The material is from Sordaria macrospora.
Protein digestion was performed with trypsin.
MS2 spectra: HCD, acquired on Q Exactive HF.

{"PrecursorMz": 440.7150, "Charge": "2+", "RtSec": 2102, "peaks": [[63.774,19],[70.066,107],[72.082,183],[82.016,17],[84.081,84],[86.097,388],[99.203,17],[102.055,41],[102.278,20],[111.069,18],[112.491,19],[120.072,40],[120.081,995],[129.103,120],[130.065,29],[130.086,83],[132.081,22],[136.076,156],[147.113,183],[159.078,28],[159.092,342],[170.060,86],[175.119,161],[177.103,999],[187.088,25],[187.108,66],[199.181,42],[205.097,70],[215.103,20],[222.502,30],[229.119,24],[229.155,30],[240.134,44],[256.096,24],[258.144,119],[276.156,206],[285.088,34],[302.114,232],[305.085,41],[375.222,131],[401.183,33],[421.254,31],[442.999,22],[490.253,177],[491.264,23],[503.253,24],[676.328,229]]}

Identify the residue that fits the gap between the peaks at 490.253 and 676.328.
That is a gap of 186.075, so it matches tryptophan (W) (residue mass 186.079).

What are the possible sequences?
GFWDVEK
Probability: 99%

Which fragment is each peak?
147.11 -> y1, 276.16 -> y2, 375.22 -> y3, 490.25 -> y4, 676.33 -> y5, 205.10 -> b2, 129.10 -> y1-H2O, 130.09 -> y1-NH3, 258.14 -> y2-H2O, 187.09 -> b2-H2O, 177.10 -> a2, 187.11 -> int DV-CO, 215.10 -> int DV, 229.12 -> int VE, 302.11 -> int WD, 401.18 -> int WDV, 72.08 -> imm(V), 84.08 -> imm(K-NH3), 102.06 -> imm(E), 120.08 -> imm(F), 159.09 -> imm(W)